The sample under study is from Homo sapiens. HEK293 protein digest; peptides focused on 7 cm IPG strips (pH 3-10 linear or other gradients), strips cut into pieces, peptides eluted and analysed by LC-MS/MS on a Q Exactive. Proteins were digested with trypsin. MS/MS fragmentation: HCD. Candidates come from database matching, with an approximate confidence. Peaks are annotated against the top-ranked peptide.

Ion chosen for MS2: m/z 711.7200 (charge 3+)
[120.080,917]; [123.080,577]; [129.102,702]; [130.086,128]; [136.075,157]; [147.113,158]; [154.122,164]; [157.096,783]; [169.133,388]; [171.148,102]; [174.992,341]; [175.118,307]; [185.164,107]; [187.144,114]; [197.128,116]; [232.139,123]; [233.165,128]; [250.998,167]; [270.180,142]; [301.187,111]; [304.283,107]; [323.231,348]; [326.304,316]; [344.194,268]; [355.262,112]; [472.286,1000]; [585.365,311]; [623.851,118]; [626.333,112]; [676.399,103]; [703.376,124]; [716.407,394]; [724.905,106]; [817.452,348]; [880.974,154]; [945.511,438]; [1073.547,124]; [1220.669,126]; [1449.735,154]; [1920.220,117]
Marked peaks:
120.080 → F immonium
129.102 → a1
157.096 → b1
169.133 → internal PV-CO
175.118 → y1
197.128 → internal PV
270.180 → b2
344.194 → internal PVF
472.286 → y4
585.365 → y5
716.407 → y6
817.452 → y7
945.511 → y8
1449.735 → y12
Assignment: (+43.01)-LLPVFAQTFQQTMLPSIR
P(correct): 0.99
Lower-ranked matches: nothing close
Chemical formula: C98H157N25O26S; Calculated monoisotopic mass: 2132.1452 Da; Backbone bonds with an ion: 9 of 17; Measured neutral mass: 2132.138 Da; Order not fixed by the main ion series: P3-A6, Q7-Q10, P15-I17